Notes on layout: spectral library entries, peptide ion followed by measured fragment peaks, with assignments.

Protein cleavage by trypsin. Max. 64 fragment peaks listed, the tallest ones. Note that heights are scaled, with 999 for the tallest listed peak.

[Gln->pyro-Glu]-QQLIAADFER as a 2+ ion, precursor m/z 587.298
-----
103.128|35
110.071|70
120.080|233 imm F
129.097|340
136.075|95
143.088|95
147.112|66
159.083|58
169.117|36
171.113|53
175.119|165 y1
180.111|21
183.132|35
185.138|61
187.132|69
191.118|31
197.129|32
199.179|119
201.110|91
205.097|35
213.124|73
215.136|54
227.144|89
240.098|266 b2
260.199|24
268.169|31
284.160|187
304.163|64 y2
325.188|154 a3
330.130|22
344.180|25
353.182|395 b3
378.137|24
406.135|27
411.221|44
413.226|87
421.241|26
428.278|113
431.234|182
438.267|51
441.212|58
447.234|70
449.241|184 b4-NH3
451.231|162 y3
459.229|338
467.242|115
477.238|327
485.256|49
487.227|106
495.239|213
505.233|229
516.300|118
523.239|239
541.240|121
551.235|208
559.250|47
566.256|113 y4
569.239|51
637.295|349 y5
708.330|999 y6
821.415|236 y7
901.480|37
934.499|55 y8
1025.498|157
-----
How sure: 0.99

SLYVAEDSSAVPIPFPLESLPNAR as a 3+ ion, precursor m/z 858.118
-----
110.071|129
120.081|429 imm F
129.102|181
136.074|489 imm Y
147.113|113
159.092|154
175.119|149 y1
187.127|90
197.129|79
201.122|162 b2
207.098|54
211.146|231
217.134|278
233.164|56
235.124|79
245.118|246
270.146|70
283.143|225 int. PNA
302.114|138
311.139|303
340.187|73 int. PLE
364.188|175 b3
369.224|163
405.218|75
410.207|153
449.180|89
457.255|272 y4
516.291|119
517.337|228
547.427|389
553.474|151
657.368|320 y6
663.334|125 b6
683.324|128
711.325|155
713.317|193
719.352|162
739.335|198
747.350|231
755.388|99
759.328|209
765.356|261
776.347|204
784.373|152
786.416|469 y7
793.373|243
803.351|264
811.385|195
821.370|158
839.407|205
878.442|119
996.546|999 y9
996.549|650
1005.464|198 b10-H2O
1015.553|131
1023.482|128
1122.535|113 b11
1143.610|172
1143.616|148 y10
1192.558|340
1240.663|183
1240.670|951 y11
1305.646|151
1450.803|372 y13
-----
How sure: 0.99

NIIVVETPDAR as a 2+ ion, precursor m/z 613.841
-----
120.080|78
129.102|43
136.076|50
141.102|34
147.113|16
155.118|68
171.133|18
175.120|60 y1
183.113|75
185.164|98
200.139|999 a2
213.149|87
219.135|13
228.134|622 b2
244.162|76
246.156|369 y2
251.150|21
258.109|27
283.146|26
313.217|24
341.218|332 b3
458.236|85 y4
515.259|25
535.287|22
559.283|257 y5
670.312|46 y6-H2O
688.326|334 y6
769.380|31 y7-H2O
787.394|785 y7
842.436|24
868.453|31 y8-H2O
886.463|980 y8
955.526|23
975.417|16
981.526|23 b9
999.547|771 y9
-----
How sure: 0.99

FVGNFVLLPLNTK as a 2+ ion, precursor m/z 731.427
-----
110.071|156
120.080|671 imm F
129.100|333
130.063|87
136.075|301
147.111|136 y1
169.121|85
174.158|159
175.107|65
183.140|156
185.163|79
201.122|92
213.118|173
216.096|95
219.139|617
229.128|114
247.145|175 b2
260.180|152
300.134|82
304.165|81 b3
319.141|129 int. GNF
325.184|144 int. PLN
348.081|81
362.199|95 y3
373.185|125
401.180|90 b4-NH3
418.203|118 b4
426.233|77 int. PLNT
472.249|351
520.253|106
531.270|88
546.248|107
548.249|75 b5-NH3
555.301|102
565.277|134 b5
572.341|999 y5
575.298|257
585.267|312
593.306|503
603.291|393
608.278|163
611.317|258
613.256|148
616.321|189
621.303|865
631.281|291
639.315|775
642.286|126
649.300|465
657.327|252
667.308|747
685.326|612
695.302|243
713.326|532
798.507|333 y7
897.578|263 y8
1115.588|111
1131.592|82
1197.526|86
1215.724|202 y11
1259.576|148
1307.568|100
1353.588|180
1743.960|117
-----
How sure: 0.99